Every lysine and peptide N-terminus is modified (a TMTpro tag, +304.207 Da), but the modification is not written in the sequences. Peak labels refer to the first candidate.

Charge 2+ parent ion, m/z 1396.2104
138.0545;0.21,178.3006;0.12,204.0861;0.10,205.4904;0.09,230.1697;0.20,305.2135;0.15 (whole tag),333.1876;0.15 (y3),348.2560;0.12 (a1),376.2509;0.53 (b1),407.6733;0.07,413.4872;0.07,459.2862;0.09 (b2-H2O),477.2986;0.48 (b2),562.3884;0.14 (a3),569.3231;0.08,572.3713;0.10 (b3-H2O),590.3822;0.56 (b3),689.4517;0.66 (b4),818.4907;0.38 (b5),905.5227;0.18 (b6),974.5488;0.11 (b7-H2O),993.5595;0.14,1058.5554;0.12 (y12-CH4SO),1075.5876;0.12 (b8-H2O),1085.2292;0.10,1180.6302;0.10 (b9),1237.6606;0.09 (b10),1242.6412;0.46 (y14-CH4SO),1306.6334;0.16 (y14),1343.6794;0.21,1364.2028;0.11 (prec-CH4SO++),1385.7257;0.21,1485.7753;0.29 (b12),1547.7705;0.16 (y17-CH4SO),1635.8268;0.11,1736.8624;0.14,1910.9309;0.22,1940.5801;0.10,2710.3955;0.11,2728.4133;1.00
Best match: ATLVESSTSGFTPSGAGASVSM(ox)IASR
Match probability: 90%
Also possible: none
Mass error: +1.2 ppm
Bonds covered: 10 of 25
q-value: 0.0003
Organism: Mus musculus
Measured neutral mass: 2790.406 Da
Order taken from the database: S7-S9, F11-T12, P13-I23, A24-R26

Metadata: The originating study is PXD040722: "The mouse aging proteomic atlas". The sample derives from Mus musculus. Enzyme: trypsin. MS instrument: Orbitrap Fusion Lumos.